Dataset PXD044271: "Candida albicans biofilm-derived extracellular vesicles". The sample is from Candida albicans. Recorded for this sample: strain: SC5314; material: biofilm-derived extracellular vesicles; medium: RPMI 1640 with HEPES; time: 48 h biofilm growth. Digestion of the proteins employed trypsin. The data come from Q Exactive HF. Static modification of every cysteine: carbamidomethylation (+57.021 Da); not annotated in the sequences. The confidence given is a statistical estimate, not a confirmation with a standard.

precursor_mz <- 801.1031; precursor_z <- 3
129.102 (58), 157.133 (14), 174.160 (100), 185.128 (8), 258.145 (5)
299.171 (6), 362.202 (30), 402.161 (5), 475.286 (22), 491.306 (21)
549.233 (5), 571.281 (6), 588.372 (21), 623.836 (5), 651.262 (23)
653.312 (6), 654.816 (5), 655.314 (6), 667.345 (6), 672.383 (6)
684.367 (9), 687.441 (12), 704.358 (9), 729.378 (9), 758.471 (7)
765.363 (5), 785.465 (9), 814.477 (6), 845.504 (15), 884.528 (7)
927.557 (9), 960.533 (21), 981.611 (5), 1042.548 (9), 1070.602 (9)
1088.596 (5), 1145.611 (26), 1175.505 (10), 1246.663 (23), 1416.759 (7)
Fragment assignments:
362.202	y3
475.286	y4
588.372	y5
687.441	y6
758.471	y7
845.504	y8
960.533	y9
1088.596	y10
1145.611	y11
1246.663	y12
623.836	y12++
1416.759	y14
185.128	b2
299.171	b3
571.281	b6
684.367	b7
1042.548	b11
129.102	y1-H2O
258.145	y2-NH3
667.345	b7-NH3
157.133	a2
402.161	internal TGQD
Best match: AINSANITSLGITGQDSAVIISQK - 99%
Mods: none
Chemical formula: C102H177N29O37
Theoretical neutral mass: 2400.2860 Da
Intensity explained: 56%
Bonds covered: 16 of 23
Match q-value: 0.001
Species: Candida albicans